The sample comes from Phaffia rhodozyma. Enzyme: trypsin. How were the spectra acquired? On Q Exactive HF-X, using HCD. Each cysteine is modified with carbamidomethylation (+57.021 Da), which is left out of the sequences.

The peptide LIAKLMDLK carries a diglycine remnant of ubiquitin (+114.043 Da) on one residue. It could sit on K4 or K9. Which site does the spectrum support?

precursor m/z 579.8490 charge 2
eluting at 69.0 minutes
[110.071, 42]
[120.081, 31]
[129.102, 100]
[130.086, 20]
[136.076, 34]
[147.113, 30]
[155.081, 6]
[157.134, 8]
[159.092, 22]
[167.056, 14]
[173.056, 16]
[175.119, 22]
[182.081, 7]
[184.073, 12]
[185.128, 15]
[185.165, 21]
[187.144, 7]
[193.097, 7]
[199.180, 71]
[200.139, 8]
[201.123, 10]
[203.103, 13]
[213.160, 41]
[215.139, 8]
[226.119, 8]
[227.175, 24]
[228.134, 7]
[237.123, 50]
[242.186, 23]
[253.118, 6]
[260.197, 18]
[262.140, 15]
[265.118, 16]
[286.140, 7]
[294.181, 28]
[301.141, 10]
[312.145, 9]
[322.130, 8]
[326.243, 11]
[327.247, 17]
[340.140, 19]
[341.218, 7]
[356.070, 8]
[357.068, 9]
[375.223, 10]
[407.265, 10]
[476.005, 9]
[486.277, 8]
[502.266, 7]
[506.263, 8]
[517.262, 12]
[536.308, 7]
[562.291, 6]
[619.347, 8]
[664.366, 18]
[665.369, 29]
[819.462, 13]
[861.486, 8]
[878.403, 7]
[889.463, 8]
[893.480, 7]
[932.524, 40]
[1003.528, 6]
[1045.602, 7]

The location is K4: LIAK[GG]LMDLK. The site that agrees with y1 at 147.113, y2 at 260.197 and y3 at 375.223 is K4 and not K9.

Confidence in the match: 0.99
Annotated peaks:
  129.102 y1-18
  130.086 y1-17
  147.113 y1
  199.180 a2
  227.175 b2
  242.186 y2-18
  260.197 y2
  375.223 y3
  506.263 y4
  619.347 y5
  861.486 y6
  932.524 y7
  1045.602 y8